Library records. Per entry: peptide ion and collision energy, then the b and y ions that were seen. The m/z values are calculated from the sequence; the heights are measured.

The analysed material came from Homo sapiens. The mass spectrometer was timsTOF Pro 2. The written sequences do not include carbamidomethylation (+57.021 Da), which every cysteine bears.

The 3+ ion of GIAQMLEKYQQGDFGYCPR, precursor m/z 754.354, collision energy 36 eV
242.150 36 b3
272.172 14 y2
370.208 17 b4
400.181 32 y6²⁺
432.202 47 y3
501.249 63 b5
581.800 18 b10²⁺
595.266 54 y4
614.264 33 y10²⁺
614.333 7 b6
652.287 100 y5
695.796 19 y11²⁺
743.376 8 b7
759.843 16 y12²⁺
799.356 50 y6
824.365 23 y13²⁺
871.471 18 b8
880.907 7 y14²⁺
914.383 31 y7
946.427 35 y15²⁺
971.404 32 y8
995.445 32 b17²⁺
1010.456 29 y16²⁺
1034.534 16 b9
1045.975 53 y17²⁺
1099.463 17 y9
1162.593 22 b10
1227.521 17 y10
1390.584 31 y11
1462.699 9 b13
1647.722 18 y13

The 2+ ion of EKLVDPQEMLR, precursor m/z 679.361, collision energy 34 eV
258.145 38 b2
371.229 79 b3
470.297 7 b4
585.324 68 b5
676.345 27 y5
773.397 85 y6
888.424 49 y7
987.493 100 y8
1100.577 28 y9

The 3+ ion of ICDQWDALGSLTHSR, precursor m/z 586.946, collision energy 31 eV
262.151 22 y2
274.122 6 b2
379.201 27 y7²⁺
399.210 24 y3
435.743 59 y8²⁺
471.262 30 y9²⁺
500.258 100 y4
517.208 37 b4
528.775 17 y10²⁺
613.342 42 y5
685.844 21 y12²⁺
700.374 82 y6
703.287 7 b5
757.395 70 y7
818.314 26 b6
823.373 6 y14²⁺
870.479 43 y8
889.351 35 b7
941.516 12 y9
1056.543 12 y10
1059.456 8 b9
1242.623 21 y11

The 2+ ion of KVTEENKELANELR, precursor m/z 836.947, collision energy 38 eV
288.203 38 y2
458.261 75 b4
531.289 41 y4
587.304 20 b5
602.326 91 y5
715.410 18 y6
829.441 100 b7
844.452 45 y7
958.484 46 b8
972.547 77 y8
1071.568 38 b9
1086.590 43 y9
1256.648 20 b11
1344.675 80 y11
1385.691 20 b12
1498.775 18 b13

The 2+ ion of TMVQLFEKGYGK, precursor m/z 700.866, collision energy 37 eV
204.134 33 y2
233.095 63 b2
332.164 100 b3
367.198 32 y3
424.219 71 y4
460.222 32 b4
552.314 60 y5
573.307 55 b5
828.425 60 y7
941.509 64 y8
1069.568 15 y9
1168.636 15 y10

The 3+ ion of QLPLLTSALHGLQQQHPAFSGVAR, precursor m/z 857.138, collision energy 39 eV
242.150 24 b2
339.203 7 b3
402.722 17 y8²⁺
452.287 15 b4
471.251 30 y9²⁺
489.278 13 y5
565.371 40 b5
636.346 14 y6
663.339 15 y12²⁺
707.383 36 y7
748.392 20 y14²⁺
753.451 12 b7
804.436 27 y8
816.921 24 y15²⁺
824.488 12 b8
873.463 15 y16²⁺
883.489 25 b16²⁺
908.982 25 y17²⁺
941.495 6 y9
952.498 31 y18²⁺
1003.022 31 y19²⁺
1059.564 100 y20²⁺
1116.106 13 y21²⁺
1164.632 63 y22²⁺
1325.671 7 y12

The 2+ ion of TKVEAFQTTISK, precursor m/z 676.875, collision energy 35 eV
234.145 44 y2
329.218 76 b3
347.229 15 y3
448.277 58 y4
458.261 20 b4
529.298 14 b5
549.324 15 y5
676.366 19 b6
677.383 100 y6
824.451 49 y7
895.488 30 y8
1024.531 58 y9
1119.604 19 b10
1123.599 34 y10

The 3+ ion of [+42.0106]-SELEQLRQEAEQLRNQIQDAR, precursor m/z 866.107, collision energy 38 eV
246.156 88 y2
372.177 100 b3
449.735 95 b7²⁺
489.242 41 y4
501.219 72 b4
513.764 65 b8²⁺
557.310 35 y9²⁺
613.804 38 b10²⁺
621.339 28 y10²⁺
629.278 38 b5
685.860 65 y11²⁺
721.379 97 y12²⁺
785.900 31 y13²⁺
798.897 28 b13²⁺
844.427 86 y7
876.947 91 b14²⁺
898.463 30 b7
933.969 15 b15²⁺
984.522 34 y16²⁺
997.998 57 b16²⁺
1155.564 57 b9
1176.083 58 b19²⁺
1211.601 31 b20²⁺
1355.644 51 b11

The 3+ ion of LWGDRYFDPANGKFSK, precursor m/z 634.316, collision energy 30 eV
300.171 62 b2
340.690 48 y6²⁺
381.213 32 y3
424.735 66 y8²⁺
527.243 32 b8²⁺
566.330 58 y5
611.288 85 b10²⁺
628.320 17 b5
680.373 14 y6
696.820 80 b12²⁺
715.365 55 y12²⁺
751.410 72 y7
791.383 15 b6
801.389 100 y14²⁺
848.462 59 y8
894.429 70 y15²⁺
938.452 86 b7
963.489 14 y9
1053.479 55 b8
1110.558 14 y10
1273.621 35 y11

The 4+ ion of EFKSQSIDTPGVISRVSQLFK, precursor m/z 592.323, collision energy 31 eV
361.216 100 y6²⁺
439.266 94 y7²⁺
518.751 19 b9²⁺
539.324 100 y9²⁺
588.859 30 y10²⁺
617.369 76 y11²⁺
620.304 81 b5
820.420 96 b7
964.557 80 y8
980.510 41 b18²⁺
1077.641 87 y9

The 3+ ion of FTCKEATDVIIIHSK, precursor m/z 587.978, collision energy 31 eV
234.145 25 y2
355.732 14 y6²⁺
371.204 83 y3
409.154 14 b3
477.205 40 b8²⁺
484.288 100 y4
526.740 19 b9²⁺
537.249 14 b4
583.282 8 b10²⁺
597.372 88 y5
666.292 14 b5
710.456 42 y6
737.329 27 b6
757.406 27 y13²⁺
807.930 8 y14²⁺
838.376 7 b7
924.551 8 y8
953.403 30 b8
1025.599 19 y9
1052.472 20 b9
1096.636 6 y10
1165.556 7 b10

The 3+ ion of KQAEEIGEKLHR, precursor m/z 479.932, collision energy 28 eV
277.182 8 y4²⁺
312.178 55 y2
328.198 9 b3
370.214 63 y6²⁺
425.262 100 y3
426.756 44 y7²⁺
457.241 31 b4
491.277 24 y8²⁺
553.357 44 y4
555.799 30 y9²⁺
586.283 19 b5
591.317 73 y10²⁺
655.347 8 y11²⁺
682.399 8 y5
739.421 70 y6
852.505 47 y7
885.431 36 b8
981.548 23 y8
1110.590 18 y9
1181.627 18 y10